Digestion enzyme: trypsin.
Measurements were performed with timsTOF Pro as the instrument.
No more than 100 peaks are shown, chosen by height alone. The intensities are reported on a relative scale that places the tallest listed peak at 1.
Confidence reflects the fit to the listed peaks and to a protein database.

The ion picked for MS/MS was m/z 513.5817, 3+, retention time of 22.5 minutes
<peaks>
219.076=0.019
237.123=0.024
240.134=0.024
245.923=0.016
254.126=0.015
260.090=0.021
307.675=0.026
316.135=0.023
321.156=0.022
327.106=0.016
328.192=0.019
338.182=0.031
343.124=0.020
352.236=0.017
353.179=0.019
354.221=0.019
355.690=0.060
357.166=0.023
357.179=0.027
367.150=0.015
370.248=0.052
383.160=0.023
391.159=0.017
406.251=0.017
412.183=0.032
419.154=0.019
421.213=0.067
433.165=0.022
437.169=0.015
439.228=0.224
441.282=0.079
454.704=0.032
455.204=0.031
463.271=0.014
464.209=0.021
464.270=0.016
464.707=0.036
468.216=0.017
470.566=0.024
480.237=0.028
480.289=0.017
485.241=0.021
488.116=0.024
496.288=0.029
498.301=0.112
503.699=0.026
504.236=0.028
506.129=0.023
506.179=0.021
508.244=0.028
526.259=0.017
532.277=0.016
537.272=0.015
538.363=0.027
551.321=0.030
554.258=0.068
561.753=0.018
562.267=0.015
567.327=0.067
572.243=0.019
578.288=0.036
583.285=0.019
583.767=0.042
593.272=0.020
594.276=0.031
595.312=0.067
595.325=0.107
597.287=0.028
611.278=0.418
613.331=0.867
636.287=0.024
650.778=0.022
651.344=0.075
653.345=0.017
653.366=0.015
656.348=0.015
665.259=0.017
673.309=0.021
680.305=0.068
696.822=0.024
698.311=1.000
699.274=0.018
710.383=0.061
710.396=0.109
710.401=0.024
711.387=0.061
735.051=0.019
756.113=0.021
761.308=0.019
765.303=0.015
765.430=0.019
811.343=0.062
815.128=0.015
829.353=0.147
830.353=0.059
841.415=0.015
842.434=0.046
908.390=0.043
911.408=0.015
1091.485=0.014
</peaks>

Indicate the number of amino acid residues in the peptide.
14 residues.

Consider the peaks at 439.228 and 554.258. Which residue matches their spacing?
The distance between the peaks is 115.030, which fits the residue mass of aspartate (D), 115.027.

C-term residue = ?
Arginine, R.

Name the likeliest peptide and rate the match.
KQLAGDPMSGDTYR, probability 99%

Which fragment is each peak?
240.134 [b2-17], 321.156 [y2-17], 338.182 [y2], 352.236 [b3-18], 355.690 [b7(2+)], 357.179 [internal-LAGD], 370.248 [b3], 421.213 [b8(2+)], 437.169 [internal-GDTY], 439.228 [y3], 441.282 [b4], 454.704 [y8-18(2+)], 455.204 [y8-18(2+) M+1], 480.289 [b5-18], 498.301 [b5], 554.258 [y4], 593.272 [y5-18], 595.325 [b6-18], 611.278 [y5], 613.331 [b6], 680.305 [y6-18], 696.822 [y13-18(2+)], 698.311 [y6], 710.383 [b7], 811.343 [y7-18], 829.353 [y7], 830.353 [y7 M+1], 841.415 [b8], 908.390 [y8-18]

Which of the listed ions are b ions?
b3, b4, b5, b6, b7 and b8.

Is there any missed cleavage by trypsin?
Missed cleavages: 1; C-terminal to K1.